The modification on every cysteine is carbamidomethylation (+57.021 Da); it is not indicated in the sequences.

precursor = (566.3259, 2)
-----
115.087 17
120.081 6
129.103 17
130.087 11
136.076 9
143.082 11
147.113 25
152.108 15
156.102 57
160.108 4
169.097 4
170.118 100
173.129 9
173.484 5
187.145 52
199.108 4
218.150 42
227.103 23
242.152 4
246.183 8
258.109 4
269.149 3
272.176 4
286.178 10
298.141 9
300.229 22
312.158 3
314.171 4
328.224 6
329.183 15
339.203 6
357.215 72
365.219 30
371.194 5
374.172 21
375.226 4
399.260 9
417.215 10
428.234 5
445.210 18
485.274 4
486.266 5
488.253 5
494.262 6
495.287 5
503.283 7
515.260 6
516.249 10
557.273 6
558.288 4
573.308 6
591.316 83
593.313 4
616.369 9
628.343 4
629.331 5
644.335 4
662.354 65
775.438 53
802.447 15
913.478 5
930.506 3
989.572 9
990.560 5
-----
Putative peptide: AAK(+86.04)LAPEFAK
Reliability: high
Modifications: hydroxyisobutyrylation on K3
Chemical formula: C53H86N12O15
Calculated monoisotopic mass: 1130.6336 Da
Matched intensity: 58%
Cleavages seen: 8 of 9
Measured neutral mass: 1130.637 Da
Peak labels: 115.09 a2, 120.08 immonium F, 129.10 y1-H2O, 130.09 y1-NH3, 143.08 b2, 147.11 y1, 169.10 internal AP, 199.11 internal PE-CO, 218.15 y2, 227.10 internal PE, 286.18 internal AK(+86.04), 298.14 internal APE, 300.23 internal K(+86.04)L-CO, 328.22 internal K(+86.04)L, 339.20 b3-H2O, 357.22 b3, 365.22 y3, 374.17 internal PEF, 399.26 internal AK(+86.04)L, 445.21 internal APEF, 494.26 y4, 495.29 y8²⁺, 573.31 y5-H2O, 591.32 y5, 662.35 y6, 775.44 y7, 989.57 y8

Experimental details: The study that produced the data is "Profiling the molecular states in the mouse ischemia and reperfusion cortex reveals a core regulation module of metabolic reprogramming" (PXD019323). The sample comes from Mus musculus. The digestion used trypsin. The measurements used Q Exactive Plus as the mass spectrometer and HCD for fragmentation.